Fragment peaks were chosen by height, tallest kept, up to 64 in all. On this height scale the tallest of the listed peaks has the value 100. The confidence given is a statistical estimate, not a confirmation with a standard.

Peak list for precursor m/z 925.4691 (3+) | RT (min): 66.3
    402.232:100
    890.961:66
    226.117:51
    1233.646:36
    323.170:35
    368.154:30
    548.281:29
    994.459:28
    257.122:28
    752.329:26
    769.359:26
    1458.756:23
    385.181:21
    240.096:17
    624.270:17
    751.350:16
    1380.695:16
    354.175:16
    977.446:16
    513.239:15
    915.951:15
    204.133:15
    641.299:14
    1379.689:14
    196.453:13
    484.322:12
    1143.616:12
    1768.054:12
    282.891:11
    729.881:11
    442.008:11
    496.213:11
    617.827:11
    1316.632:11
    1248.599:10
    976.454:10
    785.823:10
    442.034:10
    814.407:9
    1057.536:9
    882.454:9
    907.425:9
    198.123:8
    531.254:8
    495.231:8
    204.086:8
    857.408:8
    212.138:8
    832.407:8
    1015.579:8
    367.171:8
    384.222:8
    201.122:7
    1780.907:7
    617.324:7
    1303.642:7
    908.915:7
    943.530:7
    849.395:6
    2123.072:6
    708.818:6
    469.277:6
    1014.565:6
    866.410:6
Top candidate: QQQQQQPQPPQPQPQQYTTIPTGK - 0.90
Calculated monoisotopic mass: 2773.3784 Da
Intensity explained: 71%
Cleavages seen: 11 of 23
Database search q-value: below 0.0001
Organism: Sparus aurata
Observed mass: 2773.385 Da
Order not shown by the fragments: P9-Q11, P12-Q13, P14-I20, P21-T22, G23-K24
Marked peaks: 198.123 -> int. QP-CO, 204.133 -> y2, 226.117 -> int. QP, 240.096 -> b2-NH3, 257.122 -> b2, 323.170 -> int. PQP, 354.175 -> int. QQP, 367.171 -> b3-H2O, 368.154 -> b3-NH3, 384.222 -> y4-H2O, 385.181 -> b3, 402.232 -> y4, 495.231 -> b4-H2O, 496.213 -> b4-NH3, 513.239 -> b4, 548.281 -> int. PQPPQ, 617.324 -> y11^2, 624.270 -> b5-NH3, 641.299 -> b5, 729.881 -> y13^2, 751.350 -> b6-H2O, 752.329 -> b6-NH3, 769.359 -> b6, 866.410 -> b7, 882.454 -> y16-NH3^2, 890.961 -> y16^2, 976.454 -> b8-H2O, 977.446 -> b8-NH3, 994.459 -> b8, 1233.646 -> y11, 1316.632 -> b11, 1458.756 -> y13, 1780.907 -> y16

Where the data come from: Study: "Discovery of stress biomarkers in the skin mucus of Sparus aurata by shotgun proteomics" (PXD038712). Sample species: Sparus aurata. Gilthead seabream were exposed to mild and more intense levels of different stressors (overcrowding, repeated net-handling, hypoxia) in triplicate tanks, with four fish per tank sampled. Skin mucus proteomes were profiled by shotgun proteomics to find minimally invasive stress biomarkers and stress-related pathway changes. Conditions of this sample: material: skin mucus; treatment: hypoxia. Digest: trypsin. The measurements were made on Q Exactive.